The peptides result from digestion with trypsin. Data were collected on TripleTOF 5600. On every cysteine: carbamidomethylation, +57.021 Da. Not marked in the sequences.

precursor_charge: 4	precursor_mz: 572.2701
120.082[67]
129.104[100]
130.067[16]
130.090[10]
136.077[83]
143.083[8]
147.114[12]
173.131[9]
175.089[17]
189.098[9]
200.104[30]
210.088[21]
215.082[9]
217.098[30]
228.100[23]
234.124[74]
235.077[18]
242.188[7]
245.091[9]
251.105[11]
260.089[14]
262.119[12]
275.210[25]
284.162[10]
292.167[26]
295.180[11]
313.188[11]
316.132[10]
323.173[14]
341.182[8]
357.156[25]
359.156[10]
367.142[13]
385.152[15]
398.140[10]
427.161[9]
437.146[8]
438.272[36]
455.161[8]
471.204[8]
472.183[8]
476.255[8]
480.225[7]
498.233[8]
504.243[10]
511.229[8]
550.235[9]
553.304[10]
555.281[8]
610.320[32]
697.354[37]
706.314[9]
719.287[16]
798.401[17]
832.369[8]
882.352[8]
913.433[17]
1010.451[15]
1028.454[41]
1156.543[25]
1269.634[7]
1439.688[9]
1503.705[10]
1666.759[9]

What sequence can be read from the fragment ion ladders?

Charge 4+ and m/z 572.2701 put the neutral mass of the precursor at 2285.051 Da.

y-ion ladder, read starting at the C-terminus, from H2O plus a proton (19.018):
y1 147.114: +128.096 = K
y2 275.210: +128.096 = K
y3 438.272: +163.062 = Y
y4 553.304: +115.032 = D
y5 610.320: +57.016 = G
y6 697.354: +87.034 = S
y7 798.401: +101.047 = T
y8 913.433: +115.032 = D
y9 1028.454: +115.021 = D
y10 1156.543: +128.089 = K
y11 1269.634: +113.091 = L/I
y13 1503.705: +234.071 = a gap, perhaps M(+15.99) + S
y14 1666.759: +163.054 = Y
End of the y ladder to MH+: 619.30 = a gap, left open

Putting the steps together: <619.30>Y<234.071>LKDDTSGDYKK. This is not a full sequence. L stands for leucine or isoleucine, which have the same mass.

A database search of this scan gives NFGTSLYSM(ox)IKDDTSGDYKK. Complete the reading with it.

The gap of 619.30 is NFGTSL, calculated 619.297.
The gap of 234.071 is SM(ox), calculated 234.067.
Calculated mass 2285.052 Da; observed 2285.051 Da.

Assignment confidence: 99%
Identified fragments:
120.082 imm(F)
129.104 y(1)-H2O
136.077 imm(Y)
147.114 y(1)
234.124 a(2)
235.077 internal SM(ox)
242.188 internal IK
245.091 b(2)-NH3
251.105 internal YS
260.089 internal SGD
262.119 b(2)
275.210 y(2)
292.167 internal YK
359.156 internal KDD
398.140 internal YSM(ox)
438.272 y(3)
476.255 internal SM(ox)IK
553.304 y(4)
610.320 y(5)
697.354 y(6)
798.401 y(7)
913.433 y(8)
1010.451 y(9)-H2O
1028.454 y(9)
1156.543 y(10)
1269.634 y(11)
1503.705 y(13)
1666.759 y(14)